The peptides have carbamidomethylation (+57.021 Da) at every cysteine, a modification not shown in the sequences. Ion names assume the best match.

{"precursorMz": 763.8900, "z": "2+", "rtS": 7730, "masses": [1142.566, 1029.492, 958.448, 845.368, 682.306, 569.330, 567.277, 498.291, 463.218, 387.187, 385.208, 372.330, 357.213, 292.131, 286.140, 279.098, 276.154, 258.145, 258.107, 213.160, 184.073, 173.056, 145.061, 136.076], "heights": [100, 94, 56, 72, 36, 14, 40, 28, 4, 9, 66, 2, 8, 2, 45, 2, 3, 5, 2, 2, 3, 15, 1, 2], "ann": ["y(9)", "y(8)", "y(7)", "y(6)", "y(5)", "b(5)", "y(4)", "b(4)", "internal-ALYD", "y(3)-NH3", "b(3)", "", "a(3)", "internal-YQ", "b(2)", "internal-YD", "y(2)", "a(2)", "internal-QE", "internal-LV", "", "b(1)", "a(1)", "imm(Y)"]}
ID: (carb)-ELVLALYDYQEK, 90%
PTMs: carbamylation on the N-terminus
Molecular formula: C70H107N15O23
Theoretical neutral mass: 1525.7664 Da
Backbone bonds with an ion: 9 of 11
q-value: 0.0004
Source protein: Spectrin alpha chain, non-erythrocytic 1 (SPTAN1, Q13813)
Organism: Homo sapiens

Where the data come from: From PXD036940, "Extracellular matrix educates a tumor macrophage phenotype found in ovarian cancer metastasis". The sample analysed here came from Homo sapiens. The sample: clinical group: ovarian cancer metastasis; extract: ECM enrichment, urea solubilization, trypsin digest. Digestion of the proteins employed trypsin. Spectrometer: Q Exactive.